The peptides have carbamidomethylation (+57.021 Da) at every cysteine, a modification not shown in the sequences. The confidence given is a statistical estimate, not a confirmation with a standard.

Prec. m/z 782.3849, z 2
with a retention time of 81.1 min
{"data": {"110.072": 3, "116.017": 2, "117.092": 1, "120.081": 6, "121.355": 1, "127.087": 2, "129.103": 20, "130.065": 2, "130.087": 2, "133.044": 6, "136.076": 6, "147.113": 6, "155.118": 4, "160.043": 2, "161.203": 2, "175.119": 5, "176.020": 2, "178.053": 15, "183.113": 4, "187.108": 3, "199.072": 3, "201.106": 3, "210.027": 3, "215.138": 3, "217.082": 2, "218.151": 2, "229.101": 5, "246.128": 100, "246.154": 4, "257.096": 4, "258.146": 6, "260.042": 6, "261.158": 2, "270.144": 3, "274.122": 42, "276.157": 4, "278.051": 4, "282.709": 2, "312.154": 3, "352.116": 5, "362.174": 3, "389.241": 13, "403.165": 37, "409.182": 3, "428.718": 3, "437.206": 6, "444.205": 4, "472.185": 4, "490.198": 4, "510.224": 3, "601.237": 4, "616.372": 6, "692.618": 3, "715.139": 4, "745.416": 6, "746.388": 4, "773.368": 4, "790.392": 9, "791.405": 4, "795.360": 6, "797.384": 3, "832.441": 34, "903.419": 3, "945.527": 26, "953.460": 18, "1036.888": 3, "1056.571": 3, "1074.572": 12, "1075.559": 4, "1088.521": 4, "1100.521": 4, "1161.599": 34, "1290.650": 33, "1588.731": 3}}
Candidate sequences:
1. CLESEISENILEK (99%)
Calculated mass: 1562.7498 Da; Intensity explained: 67%; Source protein: Protein SCAF11 (SCAF11, Q99590); Location: 506-518; Taxon: Homo sapiens; Neutral mass: 1562.755 Da; Order not fixed by the main ion series: C1-L2, N9-I10
Identified fragments: y(1) 147.113, y(2) 276.157, y(3) 389.241, y(5) 616.372, y(6) 745.416, y(7) 832.441, y(8) 945.527, y(9) 1074.572, y(10) 1161.599, y(11) 1290.650, b(2) 274.122, b(3) 403.165, b(4) 490.198, y(1)-H2O 129.103, y(1)-NH3 130.087, y(2)-H2O 258.146, y(9)-H2O 1056.571, b(4)-H2O 472.185, b(5)-H2O 601.237, a(1) 133.044, a(2) 246.128, p-H2O++ 773.368, int. ES-H2O 199.072, int. ES 217.082

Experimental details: Material from Homo sapiens was analysed. Experimental condition: treatment: SP1 motif DNA; method: label-free; reduction/alkylation: DTT and iodoacetamide. Fragmentation was done with HCD.